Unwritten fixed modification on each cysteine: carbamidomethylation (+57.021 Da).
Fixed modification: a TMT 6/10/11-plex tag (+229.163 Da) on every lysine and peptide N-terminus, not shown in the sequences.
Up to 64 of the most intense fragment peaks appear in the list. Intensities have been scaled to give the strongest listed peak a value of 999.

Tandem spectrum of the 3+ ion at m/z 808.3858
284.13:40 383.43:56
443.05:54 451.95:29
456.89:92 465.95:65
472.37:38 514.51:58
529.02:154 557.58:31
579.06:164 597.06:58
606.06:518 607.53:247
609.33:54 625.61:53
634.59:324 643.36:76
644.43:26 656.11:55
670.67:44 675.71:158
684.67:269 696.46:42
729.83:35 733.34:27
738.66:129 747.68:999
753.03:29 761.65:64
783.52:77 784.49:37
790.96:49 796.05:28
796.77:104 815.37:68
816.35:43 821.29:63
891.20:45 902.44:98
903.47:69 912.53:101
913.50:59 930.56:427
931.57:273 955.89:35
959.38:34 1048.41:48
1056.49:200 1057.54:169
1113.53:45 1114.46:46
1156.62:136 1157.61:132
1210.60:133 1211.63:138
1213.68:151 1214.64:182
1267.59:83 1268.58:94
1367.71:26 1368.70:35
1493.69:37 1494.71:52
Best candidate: LEHSSFPEGPGPGSGDEANGPR - 0.99
Chemical formula: C100[13C]4H156N29[15N]O37 | Bonds covered: 13 of 21 | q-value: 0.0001 | Source protein: Spectrin beta chain, non-erythrocytic 2 (SPTBN2, O15020) | Residues: 2158-2179 | Neutral mass: 2422.136 Da | Stretches of unproven order: L1-E2, P7-E8, G15-D16, E17-R22
Labelled peaks: 747.68 (y16 2+), 606.06 (y13 2+), 930.56 (b6), 634.59 (y14 2+), 931.57 (b6 isotope), 684.67 (b11 2+), 607.53 (b9 2+), 1056.49 (y11), 1057.54 (y11 isotope), 579.06 (b8 2+), 529.02 (y11 2+), 1213.68 (b9), 1156.62 (b8), 1210.60 (y13), 912.53 (b6-H2O), 902.44 (y9), 1267.59 (y14), 783.52 (b5), 643.36 (y6), 903.47 (y9 isotope), 815.37 (y8), 465.95 (b6 2+), 761.65 (b13 2+), 913.50 (b6-H2O isotope), 656.11 (b10 2+), 609.33 (b3), 1113.53 (y12), 891.20 (b16 2+), 816.35 (y8 isotope), 696.46 (b4), 472.37 (b2), 784.49 (b5 isotope), 1493.69 (y16), 959.38 (y10), 557.58 (y12 2+), 796.05 (b14-H2O 2+), 1367.71 (b11), 644.43 (y6 isotope)

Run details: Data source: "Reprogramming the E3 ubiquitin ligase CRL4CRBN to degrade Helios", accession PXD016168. Species: Homo sapiens. Digestion enzyme: trypsin. MS instrument: Orbitrap Fusion Lumos | fragmentation: CID. Fragment m/z values are accurate only to about 0.5.